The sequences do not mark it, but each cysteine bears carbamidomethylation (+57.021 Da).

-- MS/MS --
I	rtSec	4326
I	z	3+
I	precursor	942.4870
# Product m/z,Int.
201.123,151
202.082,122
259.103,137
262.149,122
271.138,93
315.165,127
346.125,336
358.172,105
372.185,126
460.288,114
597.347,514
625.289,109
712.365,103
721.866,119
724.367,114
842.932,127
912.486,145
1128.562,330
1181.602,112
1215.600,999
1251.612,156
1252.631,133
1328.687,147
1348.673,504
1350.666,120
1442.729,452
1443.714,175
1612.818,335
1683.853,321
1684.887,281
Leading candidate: ISGNVGNVSNSIAGLNISSESLN(deam)HVVSR (confidence 90%)
Mods: deamidation on N23
Chemical formula: C117H197N37O44
Calculated monoisotopic mass: 2824.4315 Da
Precursor mass error: +2.7 ppm
Matched intensity: 73%
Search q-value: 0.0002
Species: Dreissena polymorpha
Precursor neutral mass: 2824.439 Da
Peak annotations: 201.123 [b(2)], 202.082 [internal SN], 259.103 [internal SGN], 262.149 [y(2)], 271.138 [internal GNV], 315.165 [internal NSI], 358.172 [internal SGNV], 372.185 [b(4)], 460.288 [y(4)], 597.347 [y(5)], 625.289 [b(7)-NH3], 712.365 [y(6)], 721.866 [y(13)^2+], 724.367 [b(8)-NH3], 912.486 [y(8)], 1128.562 [y(10)], 1215.600 [y(11)], 1252.631 [b(14)-H2O], 1328.687 [y(12)], 1442.729 [y(13)], 1612.818 [y(15)], 1683.853 [y(16)]

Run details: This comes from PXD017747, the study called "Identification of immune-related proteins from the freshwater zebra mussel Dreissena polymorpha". The sample analysed here came from Dreissena polymorpha. Enzymatic digestion was performed using trypsin. These spectra were measured on Q Exactive HF.